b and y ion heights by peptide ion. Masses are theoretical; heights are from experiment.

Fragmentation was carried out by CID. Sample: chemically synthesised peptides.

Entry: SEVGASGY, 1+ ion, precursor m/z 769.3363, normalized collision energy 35
239.103	2	y(2)
316.150	5	b(3)
326.135	7	y(3)
373.172	5	b(4)
397.172	14	y(4)
444.209	45	b(5)
454.193	24	y(5)
531.241	47	b(6)
553.262	100	y(6)
588.262	83	b(7)
682.304	3	y(7)

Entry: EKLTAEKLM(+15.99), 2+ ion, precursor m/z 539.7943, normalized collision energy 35
166.053	7	y(1)
258.145	18	b(2)
272.160	11	b(5)++
279.137	9	y(2)
336.682	5	b(6)++
371.229	52	b(3)
400.729	4	b(7)++
407.232	26	y(3)
411.225	5	y(7)++
457.271	21	b(8)++
472.277	14	b(4)
475.273	33	y(8)++
543.314	4	b(5)
607.312	47	y(5)
672.356	15	b(6)
708.360	100	y(6)
800.451	6	b(7)
821.444	98	y(7)
913.535	8	b(8)

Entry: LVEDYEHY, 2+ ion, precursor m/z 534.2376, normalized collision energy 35
182.081	2	y(1)
213.160	26	b(2)
319.140	2	y(2)
342.202	4	b(3)
428.161	2	y(6)++
443.701	4	b(7)++
448.183	3	y(3)
457.229	3	b(4)
477.696	2	y(7)++
611.246	5	y(4)
620.293	2	b(5)
726.273	15	y(5)
855.316	100	y(6)
886.394	2	b(7)
954.384	4	y(7)

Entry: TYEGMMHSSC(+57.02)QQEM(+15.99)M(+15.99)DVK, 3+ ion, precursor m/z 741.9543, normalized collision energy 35
246.181	3	y(2)
265.118	7	b(2)
361.208	1	y(3)
394.161	3	b(3)
508.244	2	y(4)
520.723	1	y(8)++
600.738	2	y(9)++
655.279	3	y(5)
656.741	2	b(11)++
687.770	2	y(11)++
720.771	13	b(12)++
784.322	5	y(6)
785.292	4	b(13)++
821.820	2	y(13)++
850.322	1	b(7)
858.810	2	b(14)++
887.340	3	y(14)++
912.380	2	y(7)
915.851	35	y(15)++
932.327	3	b(15)++
980.372	100	y(16)++
989.841	15	b(16)++
1039.375	6	b(17)++
1040.439	3	y(8)
1061.904	3	y(17)++
1184.417	1	b(10)

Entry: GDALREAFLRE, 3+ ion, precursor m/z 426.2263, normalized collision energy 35
173.056	11	b(2)
209.126	2	y(3)++
244.093	7	b(3)
257.143	2	b(5)++
282.661	18	y(4)++
304.162	11	y(2)
318.179	3	y(5)++
321.664	4	b(6)++
357.177	48	b(4)
382.701	7	y(6)++
417.246	74	y(3)
460.751	59	y(7)++
487.259	8	b(9)++
513.278	5	b(5)
517.293	36	y(8)++
552.812	100	y(9)++
564.314	49	y(4)
565.309	24	b(10)++
610.325	3	y(10)++
635.351	4	y(5)
642.321	3	b(6)
713.358	6	b(7)
764.394	1	y(6)

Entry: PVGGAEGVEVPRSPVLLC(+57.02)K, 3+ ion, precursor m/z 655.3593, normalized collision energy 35
307.143	1	y(2)
382.208	1	b(5)
511.251	2	b(6)
533.312	1	y(4)
535.313	1	y(9)++
584.847	5	y(10)++
618.323	1	b(13)++
632.380	2	y(5)
667.341	1	b(8)
698.903	2	y(12)++
716.383	1	b(15)++
727.413	10	y(13)++
729.433	1	y(6)
772.925	1	b(16)++
791.935	7	y(14)++
796.384	6	b(9)
827.453	4	y(15)++
829.467	2	b(17)++
855.964	7	y(16)++
884.475	100	y(17)++
895.452	1	b(10)
909.483	1	b(18)++
934.009	14	y(18)++
1069.619	2	y(9)

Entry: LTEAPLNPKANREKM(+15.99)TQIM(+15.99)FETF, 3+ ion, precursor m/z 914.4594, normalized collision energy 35
267.134	2	y(2)
344.182	2	b(3)
415.219	4	b(4)
575.317	1	b(11)++
625.356	2	b(6)
653.367	1	b(12)++
654.304	2	y(10)++
690.280	3	y(5)
717.889	6	b(13)++
739.398	4	b(7)
781.936	7	b(14)++
796.876	4	y(12)++
803.364	2	y(6)
836.451	2	b(8)
853.897	11	y(13)++
855.454	4	b(15)++
889.416	4	y(14)++
905.978	14	b(16)++
970.007	4	b(17)++
1001.990	16	y(16)++
1026.549	13	b(18)++
1032.471	4	y(8)
1035.583	2	b(10)
1059.011	9	y(17)++
1100.067	13	b(19)++
1115.553	4	y(18)++
1149.626	4	b(11)
1164.080	100	y(19)++
1173.601	9	b(20)++
1179.506	1	y(9)
1199.598	22	y(20)++
1238.122	16	b(21)++
1264.120	34	y(21)++
1288.646	4	b(22)++
1314.643	3	y(22)++

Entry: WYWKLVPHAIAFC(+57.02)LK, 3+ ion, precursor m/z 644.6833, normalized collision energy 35
260.197	8	y(2)
332.666	3	b(4)++
350.150	14	b(2)
376.212	1	y(6)++
389.208	1	b(5)++
420.228	3	y(3)
438.742	2	b(6)++
480.260	9	y(8)++
487.268	2	b(7)++
528.787	51	y(9)++
536.229	8	b(3)
555.798	40	b(8)++
567.296	12	y(4)
578.321	9	y(10)++
591.316	31	b(9)++
634.863	9	y(11)++
638.333	22	y(5)
664.324	3	b(4)
683.377	10	b(11)++
698.910	29	y(12)++
751.417	39	y(6)
756.911	4	b(12)++
777.408	8	b(5)
791.950	100	y(13)++
822.454	49	y(7)
836.927	3	b(13)++
873.482	18	y(14)++
876.477	21	b(6)
893.469	6	b(14)++
959.513	6	y(8)
973.529	3	b(7)
1056.566	18	y(9)
1155.634	2	y(10)
1268.718	3	y(11)

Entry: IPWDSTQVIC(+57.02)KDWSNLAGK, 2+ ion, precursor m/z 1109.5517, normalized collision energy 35
388.255	18	y(4)
397.223	6	b(3)
502.298	15	y(5)
509.769	6	y(9)++
512.250	26	b(4)
589.330	29	y(6)
589.785	26	y(10)++
599.282	9	b(5)
664.837	12	b(11)++
700.330	12	b(6)
722.350	15	b(12)++
759.890	9	y(13)++
775.410	100	y(7)
810.414	15	y(14)++
815.390	35	b(13)++
828.389	32	b(7)
853.930	26	y(15)++
858.906	9	b(14)++
890.437	53	y(8)
911.444	56	y(16)++
915.928	6	b(15)++
927.457	74	b(8)
1004.483	44	y(17)++
1007.988	15	b(17)++
1018.532	50	y(9)
1040.541	53	b(9)
1053.010	21	y(18)++
1178.562	71	y(10)
1200.572	9	b(10)
1291.646	62	y(11)
1328.667	24	b(11)
1390.715	35	y(12)
1443.694	41	b(12)
1518.773	15	y(13)
1619.821	21	y(14)
1629.773	12	b(13)
1706.853	18	y(15)
1716.805	12	b(14)
1821.880	15	y(16)
1830.848	6	b(15)

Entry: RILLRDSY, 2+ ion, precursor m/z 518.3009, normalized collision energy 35
182.081	7	y(1)
269.113	3	y(2)
270.192	2	b(2)
326.734	17	b(5)++
383.277	10	b(3)
384.140	100	y(3)
427.764	19	b(7)++
496.361	19	b(4)
653.325	5	y(5)
766.409	14	y(6)
767.489	5	b(6)
854.521	2	b(7)
879.493	14	y(7)